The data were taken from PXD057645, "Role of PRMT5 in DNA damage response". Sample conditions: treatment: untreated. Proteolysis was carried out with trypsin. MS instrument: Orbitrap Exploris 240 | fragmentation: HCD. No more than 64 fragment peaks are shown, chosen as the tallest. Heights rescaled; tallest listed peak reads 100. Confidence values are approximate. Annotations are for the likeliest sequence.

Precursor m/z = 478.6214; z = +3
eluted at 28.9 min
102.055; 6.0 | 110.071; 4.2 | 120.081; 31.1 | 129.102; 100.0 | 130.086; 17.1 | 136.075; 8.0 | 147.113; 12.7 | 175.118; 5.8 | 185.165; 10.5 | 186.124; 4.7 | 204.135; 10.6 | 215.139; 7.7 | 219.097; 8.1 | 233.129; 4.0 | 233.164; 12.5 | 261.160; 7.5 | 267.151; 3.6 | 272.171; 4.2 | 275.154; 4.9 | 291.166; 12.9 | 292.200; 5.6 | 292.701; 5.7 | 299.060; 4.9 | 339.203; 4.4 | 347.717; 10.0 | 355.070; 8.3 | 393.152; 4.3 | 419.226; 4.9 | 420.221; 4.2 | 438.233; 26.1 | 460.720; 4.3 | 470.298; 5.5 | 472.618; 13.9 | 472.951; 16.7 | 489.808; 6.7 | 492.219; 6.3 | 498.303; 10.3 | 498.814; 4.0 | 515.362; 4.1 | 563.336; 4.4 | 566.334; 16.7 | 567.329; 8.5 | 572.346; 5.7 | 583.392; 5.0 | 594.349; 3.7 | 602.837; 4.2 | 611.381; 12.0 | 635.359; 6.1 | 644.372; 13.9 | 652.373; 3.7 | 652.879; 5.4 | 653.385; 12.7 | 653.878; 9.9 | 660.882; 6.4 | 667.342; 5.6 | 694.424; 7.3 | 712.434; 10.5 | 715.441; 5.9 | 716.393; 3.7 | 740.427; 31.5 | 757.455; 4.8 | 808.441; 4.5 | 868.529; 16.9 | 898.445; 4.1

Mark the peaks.
147.113 y1 | 204.135 y2 | 291.166 y3 | 438.233 y4 | 566.334 y5 | 694.424 y6 | 347.717 y6(2+) | 660.882 y11(2+) | 498.303 b4 | 611.381 b5 | 740.427 b6 | 868.529 b7 | 498.814 b8(2+) | 572.346 b9(2+) | 644.372 b11(2+) | 129.102 y1-H2O | 130.086 y1-NH3 | 186.124 y2-H2O | 420.221 y4-H2O | 275.154 y5-NH3(2+) | 339.203 y6-NH3(2+) | 602.837 y10-NH3(2+) | 652.373 y11-NH3(2+) | 489.808 b8-H2O(2+) | 563.336 b9-H2O(2+) | 635.359 b11-H2O(2+) | 185.165 a2 | 583.392 a5 | 712.434 a6 | 472.618 prec-H2O(3+) | 472.951 prec-NH3(3+) | 102.055 imm(E) | 120.081 imm(F) | 652.879 y11-NH3(2+) iso1

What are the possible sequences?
{"LVRELEKKFSGK": "99%"}